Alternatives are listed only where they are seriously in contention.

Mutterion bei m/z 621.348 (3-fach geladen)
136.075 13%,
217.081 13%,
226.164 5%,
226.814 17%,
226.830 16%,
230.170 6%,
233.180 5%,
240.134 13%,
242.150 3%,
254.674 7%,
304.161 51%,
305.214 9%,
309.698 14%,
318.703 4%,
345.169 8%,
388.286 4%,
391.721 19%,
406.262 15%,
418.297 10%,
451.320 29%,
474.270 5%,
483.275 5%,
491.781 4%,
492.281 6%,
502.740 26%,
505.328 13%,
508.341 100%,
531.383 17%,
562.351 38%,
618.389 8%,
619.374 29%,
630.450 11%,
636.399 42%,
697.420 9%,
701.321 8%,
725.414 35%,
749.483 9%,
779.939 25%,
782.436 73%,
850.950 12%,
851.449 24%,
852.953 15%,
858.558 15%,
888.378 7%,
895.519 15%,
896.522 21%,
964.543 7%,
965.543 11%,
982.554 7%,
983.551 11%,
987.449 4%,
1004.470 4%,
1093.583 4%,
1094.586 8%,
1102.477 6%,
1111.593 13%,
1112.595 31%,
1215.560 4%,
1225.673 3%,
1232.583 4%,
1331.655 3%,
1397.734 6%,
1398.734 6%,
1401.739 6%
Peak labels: 304.161 (y2); 345.169 (y5 2+); 1004.470 (y8); 502.740 (y8 2+); 1232.583 (y10); 1331.655 (y11); 418.297 (b1); 531.383 (b2); 630.450 (b3); 858.558 (b5); 779.939 (b11 2+); 888.378 (y7-NH3); 987.449 (y8-NH3); 1102.477 (y9-NH3); 1215.560 (y10-NH3); 305.214 (intact tag)
ID: (tmtpro)-IIVIDVSENRDER (confidence 99%)
Modifications: a TMTpro tag on the N-terminus
Chemical formula: C73[13C]7H137N21[15N]2O27
Monoisotopic mass: 1861.0230 Da
Bond coverage: 6 of 12
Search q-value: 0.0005
Order not shown by the fragments: I4-D5, V6-E8, N9-D11, E12-R13
Another precursor seems to contribute: (tmtpro)-TVGYGLSEIQGK(tmtpro) (3+, m/z 620.70): 451.320 (y1); 505.328 (b2); 508.341 (y2); 562.351 (b3); 636.399 (y3); 725.414 (b4); 749.483 (y4); 782.436 (b5); 895.519 (b6); 982.554 (b7); 1111.593 (b8)

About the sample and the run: Protease: trypsin. Note that the instrument was Orbitrap Fusion Lumos.